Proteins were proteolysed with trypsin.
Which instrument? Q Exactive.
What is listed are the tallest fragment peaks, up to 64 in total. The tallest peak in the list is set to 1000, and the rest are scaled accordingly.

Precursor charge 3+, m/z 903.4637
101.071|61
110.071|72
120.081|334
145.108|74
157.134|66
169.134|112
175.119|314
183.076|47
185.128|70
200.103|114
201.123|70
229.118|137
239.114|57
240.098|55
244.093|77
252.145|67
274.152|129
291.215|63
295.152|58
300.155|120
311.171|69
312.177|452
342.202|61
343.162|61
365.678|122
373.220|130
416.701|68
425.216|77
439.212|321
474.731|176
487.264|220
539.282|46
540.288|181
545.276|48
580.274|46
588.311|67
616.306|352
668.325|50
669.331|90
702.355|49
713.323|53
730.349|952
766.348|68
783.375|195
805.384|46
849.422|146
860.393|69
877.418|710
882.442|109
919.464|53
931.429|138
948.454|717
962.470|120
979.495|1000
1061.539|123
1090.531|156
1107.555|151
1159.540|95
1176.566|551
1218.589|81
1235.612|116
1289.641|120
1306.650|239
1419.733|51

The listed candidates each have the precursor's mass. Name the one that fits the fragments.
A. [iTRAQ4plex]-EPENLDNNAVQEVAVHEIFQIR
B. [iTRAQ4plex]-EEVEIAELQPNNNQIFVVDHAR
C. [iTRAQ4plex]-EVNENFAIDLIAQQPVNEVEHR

Candidate C: [iTRAQ4plex]-EVNENFAIDLIAQQPVNEVEHR. The counts of b and y ions that match are 2 for A, 2 for B and 21 for C.

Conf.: 99%
Fragment matches: immonium Q 101.071, immonium H 110.071, immonium F 120.081, whole tag 145.108, internal AI-CO 157.134, y(1) 175.119, internal AI 185.128, internal AQ 200.103, internal ID-CO 201.123, internal ID 229.118, internal NE 244.093, b(1) 274.152, y(2)-NH3 295.152, internal AID 300.155, internal PVN 311.171, y(2) 312.177, internal IDL 342.202, internal VNE 343.162, b(2) 373.220, internal AQQP 425.216, b(3) 487.264, internal PVNEV 539.282, y(4) 540.288, y(9)-H2O++ 545.276, a(4) 588.311, b(4) 616.306, internal PVNEVE 668.325, y(5) 669.331, a(5) 702.355, b(5)-NH3 713.323, b(5) 730.349, y(6)-NH3 766.348, y(6) 783.375, a(6) 849.422, b(6)-NH3 860.393, b(6) 877.418, y(7) 882.442, b(7)-NH3 931.429, b(7) 948.454, y(8)-NH3 962.470, y(8) 979.495, b(8) 1061.539, y(9)-NH3 1090.531, y(9) 1107.555, b(9)-NH3 1159.540, b(9) 1176.566, y(10)-NH3 1218.589, y(10) 1235.612, b(10) 1289.641, y(11) 1306.650, y(12) 1419.733